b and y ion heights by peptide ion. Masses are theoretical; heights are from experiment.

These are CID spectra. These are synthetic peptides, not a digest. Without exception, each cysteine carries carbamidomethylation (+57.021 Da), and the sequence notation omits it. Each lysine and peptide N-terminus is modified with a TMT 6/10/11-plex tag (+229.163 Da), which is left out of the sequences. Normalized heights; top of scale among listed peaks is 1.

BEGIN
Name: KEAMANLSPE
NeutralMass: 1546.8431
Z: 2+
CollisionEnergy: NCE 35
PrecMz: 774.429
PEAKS
245.113 (0.080) (y2)
332.145 (0.030) (y3)
495.296 (0.040) (b5++)
552.318 (0.170) (b6++)
559.272 (0.020) (y5)
587.428 (0.040) (b1)
608.860 (0.560) (b7++)
630.309 (0.040) (y6)
652.376 (1.000) (b8++)
700.902 (0.130) (b9++)
716.471 (0.040) (b2)
787.508 (0.010) (b3)
918.548 (0.030) (b4)
989.585 (0.030) (b5)
1103.628 (0.030) (b6)
1216.712 (0.080) (b7)
1303.744 (0.200) (b8)
END

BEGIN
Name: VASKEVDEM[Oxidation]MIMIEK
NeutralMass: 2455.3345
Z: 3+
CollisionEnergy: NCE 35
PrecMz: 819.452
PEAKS
376.276 (0.050) (y1)
487.308 (0.030) (b3)
505.318 (0.050) (y2)
536.842 (0.020) (b6++)
594.355 (0.190) (b7++)
618.402 (0.040) (y3)
658.877 (0.050) (b8++)
732.394 (0.040) (b9++)
749.443 (0.100) (y4)
797.915 (1.000) (b10++)
854.457 (0.090) (b11++)
862.527 (0.040) (y5)
919.977 (0.060) (b12++)
976.519 (0.030) (b13++)
993.567 (0.020) (y6)
1041.040 (0.010) (b14++)
1064.559 (0.020) (y14++)
1269.645 (0.020) (y8)
END

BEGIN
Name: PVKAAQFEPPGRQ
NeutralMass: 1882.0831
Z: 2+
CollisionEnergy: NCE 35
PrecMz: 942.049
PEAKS
426.291 (0.090) (b2)
457.252 (0.030) (y4)
554.305 (0.700) (y5)
600.879 (0.020) (b7++)
665.400 (0.060) (b8++)
683.347 (0.020) (y6)
713.927 (0.040) (b9++)
729.407 (0.030) (y11++)
762.453 (0.010) (b10++)
778.941 (0.010) (y12++)
783.549 (0.120) (b3)
790.964 (0.010) (b11++)
830.416 (0.050) (y7)
854.586 (0.170) (b4)
869.014 (0.440) (b12++)
925.624 (0.080) (b5)
958.474 (0.020) (y8)
1029.511 (0.070) (y9)
1053.682 (0.120) (b6)
1100.548 (0.110) (y10)
1200.750 (0.140) (b7)
1329.793 (1.000) (b8)
1426.846 (0.020) (b9)
1457.806 (0.030) (y11)
1556.875 (0.010) (y12)
END

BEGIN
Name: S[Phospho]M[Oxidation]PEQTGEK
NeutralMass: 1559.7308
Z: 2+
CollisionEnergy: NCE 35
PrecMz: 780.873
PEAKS
376.276 (0.280) (y1)
397.169 (0.300) (b1)
460.748 (0.020) (y6++)
505.318 (0.080) (y2)
509.274 (0.070) (y7++)
544.204 (0.130) (b2)
562.340 (0.200) (y3)
641.257 (0.060) (b3)
663.387 (0.240) (y4)
770.299 (0.060) (b4)
791.446 (0.130) (y5)
898.358 (0.110) (b5)
920.489 (0.040) (y6)
999.406 (0.080) (b6)
1017.541 (1.000) (y7)
1056.427 (0.020) (b7)
1164.577 (0.290) (y8)
1185.470 (0.110) (b8)
END

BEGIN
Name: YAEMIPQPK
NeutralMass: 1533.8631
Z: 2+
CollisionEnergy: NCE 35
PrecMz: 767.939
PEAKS
376.276 (0.180) (y1)
393.234 (0.080) (b1)
464.271 (0.060) (b2)
473.328 (0.690) (y2)
571.826 (0.140) (y8++)
593.313 (0.270) (b3)
601.387 (0.020) (y3)
698.440 (1.000) (y4)
724.354 (0.650) (b4)
811.524 (0.120) (y5)
837.438 (0.890) (b5)
934.491 (0.020) (b6)
942.564 (0.100) (y6)
1062.549 (0.250) (b7)
1071.607 (0.060) (y7)
1142.644 (0.100) (y8)
1159.602 (0.070) (b8)
END